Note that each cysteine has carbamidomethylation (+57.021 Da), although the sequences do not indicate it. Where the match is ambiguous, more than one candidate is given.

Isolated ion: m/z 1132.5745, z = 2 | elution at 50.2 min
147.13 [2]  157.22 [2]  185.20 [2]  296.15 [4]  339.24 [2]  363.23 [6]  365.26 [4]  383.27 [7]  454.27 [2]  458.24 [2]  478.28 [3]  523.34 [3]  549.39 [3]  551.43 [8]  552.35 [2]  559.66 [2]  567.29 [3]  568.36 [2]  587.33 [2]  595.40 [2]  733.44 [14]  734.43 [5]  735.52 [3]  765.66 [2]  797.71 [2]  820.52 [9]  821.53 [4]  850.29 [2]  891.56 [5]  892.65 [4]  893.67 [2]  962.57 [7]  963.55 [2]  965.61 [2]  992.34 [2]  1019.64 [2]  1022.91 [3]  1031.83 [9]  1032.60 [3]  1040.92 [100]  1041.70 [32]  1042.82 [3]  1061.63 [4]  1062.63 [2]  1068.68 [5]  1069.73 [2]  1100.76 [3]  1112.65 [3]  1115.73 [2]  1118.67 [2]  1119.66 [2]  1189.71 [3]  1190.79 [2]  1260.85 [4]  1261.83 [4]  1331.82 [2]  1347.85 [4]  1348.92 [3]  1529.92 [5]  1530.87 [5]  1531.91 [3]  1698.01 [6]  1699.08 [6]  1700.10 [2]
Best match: ALPPTSPAPTAAQVAASPSADSEK
Est. probability: 0.98
Bonds covered: 14 of 23
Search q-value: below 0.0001
From protein: Serine/threonine-protein phosphatase PGAM5, mitochondrial (TGME49_222910, S8GJQ9)
Location: 411-434
Measured neutral mass: 2263.134 Da
Ion assignments:
1040.92 → y22^2
733.44 → y7
1031.83 → y22-H2O^2
820.52 → y8
962.57 → y10
363.23 → y3
891.56 → y9
1530.87 → y16 13C
734.43 → y7 13C
1529.92 → y16
1061.63 → y11
821.53 → y8 13C
1260.85 → y13
1261.83 → y13 13C
567.29 → b6
1189.71 → y12
1531.91 → b17
478.28 → y4
735.52 → b8
963.55 → y10 13C
992.34 → y21^2
765.66 → y16^2
147.13 → y1
1190.79 → y12 13C
1062.63 → y11 13C
157.22 → a2

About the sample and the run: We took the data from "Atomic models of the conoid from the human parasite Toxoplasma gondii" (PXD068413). Sample from Toxoplasma gondii. Cryo-EM structures of the Toxoplasma gondii conoid complexes were determined and conoid proteins identified. Proteomics of isolated conoid preparations (gel-separated, pooled sections) supported protein identification; a single run is deposited. The peptides result from digestion with trypsin. MS used: Orbitrap Eclipse. Low-resolution MS/MS; allow 0.5 m/z on fragment masses.